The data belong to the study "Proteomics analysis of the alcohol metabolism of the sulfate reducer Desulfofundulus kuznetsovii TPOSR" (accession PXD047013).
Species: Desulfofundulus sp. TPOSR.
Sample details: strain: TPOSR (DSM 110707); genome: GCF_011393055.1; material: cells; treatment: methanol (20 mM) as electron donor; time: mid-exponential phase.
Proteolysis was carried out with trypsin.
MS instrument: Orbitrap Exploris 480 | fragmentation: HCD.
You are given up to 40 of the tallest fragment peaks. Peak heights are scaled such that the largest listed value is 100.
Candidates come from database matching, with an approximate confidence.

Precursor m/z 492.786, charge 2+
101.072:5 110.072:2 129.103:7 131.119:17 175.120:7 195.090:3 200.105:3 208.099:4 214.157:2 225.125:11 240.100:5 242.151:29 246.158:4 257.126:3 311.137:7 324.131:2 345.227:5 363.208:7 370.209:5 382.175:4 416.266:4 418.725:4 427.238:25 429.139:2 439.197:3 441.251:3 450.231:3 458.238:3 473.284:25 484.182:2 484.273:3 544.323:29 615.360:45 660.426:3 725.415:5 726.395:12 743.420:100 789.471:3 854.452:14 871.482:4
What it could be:
#1 IQQAAGAVAR, confident
Modifications: none
Molecular formula: C41H73N15O13
Backbone bonds with an ion: 9 of 9
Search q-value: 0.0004
Protein: DNA mismatch repair protein MutS (mutS, A0A1M6BMV7)
Residues the ladder does not order: none
Annotated peaks:
101.072	Q immonium
175.120	y1
200.105	int(QA)
214.157	a2
225.125	b2-NH3
242.151	b2
246.158	y2
257.126	int(QQ)
345.227	y3
370.209	b3
416.266	y4
441.251	b4
473.284	y5
484.273	prec-NH3++
544.323	y6
615.360	y7
726.395	y8-NH3
743.420	y8
854.452	y9-NH3
871.482	y9